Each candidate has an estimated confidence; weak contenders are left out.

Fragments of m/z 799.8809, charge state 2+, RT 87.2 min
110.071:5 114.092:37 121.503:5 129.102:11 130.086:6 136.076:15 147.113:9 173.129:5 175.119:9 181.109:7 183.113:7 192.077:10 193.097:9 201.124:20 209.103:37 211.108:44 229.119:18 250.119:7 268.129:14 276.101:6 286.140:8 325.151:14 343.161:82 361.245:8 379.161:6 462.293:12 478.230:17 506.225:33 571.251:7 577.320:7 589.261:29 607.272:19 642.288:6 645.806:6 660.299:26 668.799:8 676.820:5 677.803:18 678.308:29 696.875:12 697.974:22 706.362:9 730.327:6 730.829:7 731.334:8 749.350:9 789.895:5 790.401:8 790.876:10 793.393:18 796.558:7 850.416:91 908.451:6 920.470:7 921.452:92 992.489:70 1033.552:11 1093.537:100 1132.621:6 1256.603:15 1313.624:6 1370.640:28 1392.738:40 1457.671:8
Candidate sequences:
- [Acetyl]-VSGGYTAAGSEDTTIK, 85%
Molecular formula: C67H107N17O28
Monoisotopic mass: 1597.7471 Da
Precursor error: +0.1 ppm
Intensity explained: 76%
Cleavages seen: 14 of 15
Source protein: Chromosome transmission fidelity 4 (Ctf4, Q494K2)
Position in protein: 102-117
Observed mass: 1597.747 Da
Peak labels: y1 at 147.113, y3 at 361.245, y4 at 462.293, y5 at 577.320, y6 at 706.362, y7 at 793.393, y8 at 850.416, y9 at 921.452, y10 at 992.489, y11 at 1093.537, y12 at 1256.603, y13 at 1313.624, y14 at 1370.640, y15 at 1457.671, b2 at 229.119, b3 at 286.140, b4 at 343.161, b5 at 506.225, b6 at 607.272, b7 at 678.308, b8 at 749.350, y1-H2O at 129.102, y1-NH3 at 130.086, y14-H2O++ at 676.820, b2-H2O at 211.108, b3-H2O at 268.129, b4-H2O at 325.151, b6-H2O at 589.261, b7-H2O at 660.299, b8-H2O at 731.334, a1 at 114.092, a2 at 201.124, a5 at 478.230, p-H2O++ at 790.876, int GGYT at 379.161, imm Y at 136.076

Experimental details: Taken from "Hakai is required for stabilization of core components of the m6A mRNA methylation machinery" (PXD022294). Sampled organism(s): Drosophila melanogaster. Recorded for this sample: strain: S2R+; material: cells; genotype: control knockdown (lacZ dsRNA). The protein sample was treated with trypsin for digestion. Note that the data were acquired on Q Exactive Plus with HCD fragmentation.